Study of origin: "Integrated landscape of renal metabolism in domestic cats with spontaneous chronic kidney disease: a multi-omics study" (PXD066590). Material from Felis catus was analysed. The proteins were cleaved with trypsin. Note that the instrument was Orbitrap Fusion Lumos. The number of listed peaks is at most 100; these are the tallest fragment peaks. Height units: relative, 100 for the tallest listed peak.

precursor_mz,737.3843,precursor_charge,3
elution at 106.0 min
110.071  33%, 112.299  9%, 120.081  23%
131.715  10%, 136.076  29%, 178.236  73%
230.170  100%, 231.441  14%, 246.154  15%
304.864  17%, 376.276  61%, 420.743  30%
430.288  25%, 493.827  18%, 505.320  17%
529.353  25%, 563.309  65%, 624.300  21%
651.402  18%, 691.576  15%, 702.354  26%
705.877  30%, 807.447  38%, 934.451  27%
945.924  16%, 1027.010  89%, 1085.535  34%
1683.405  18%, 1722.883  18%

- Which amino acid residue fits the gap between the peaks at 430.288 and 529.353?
  gap=99.065; residue=valine (V); residue mass=99.068

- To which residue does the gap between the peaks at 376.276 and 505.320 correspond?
  With a residue mass of 129.043, glutamate (E) matches the gap of 129.044.

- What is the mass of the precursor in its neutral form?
  Multiplying (m/z − 1.00728) by 3 gives a neutral mass of 2209.131 Da.

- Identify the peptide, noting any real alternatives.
  [TMT6plex]-ISVYDYDTFTRDEK[TMT6plex] - confident, 99%

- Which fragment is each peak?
  m/z 376.276: y1 +K[TMT6plex]
m/z 505.320: y2 +E
m/z 563.309: y7 2+
m/z 702.354: y9 2+ +YD
m/z 934.451: y13 2+
m/z 430.288: b2 +[TMT6plex]-IS
m/z 529.353: b3 +V
m/z 807.447: b5 +YD
m/z 1085.535: b7 +YD
m/z 120.081: F immonium
m/z 136.076: Y immonium
m/z 230.170: cleaved tag

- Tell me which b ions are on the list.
  b2, b3, b5 and b7.

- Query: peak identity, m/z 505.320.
  The peak at m/z 505.320 is y2: the last 2 residues (EK), charge 1+.

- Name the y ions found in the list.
  y1, y2, y7, y9 and y13.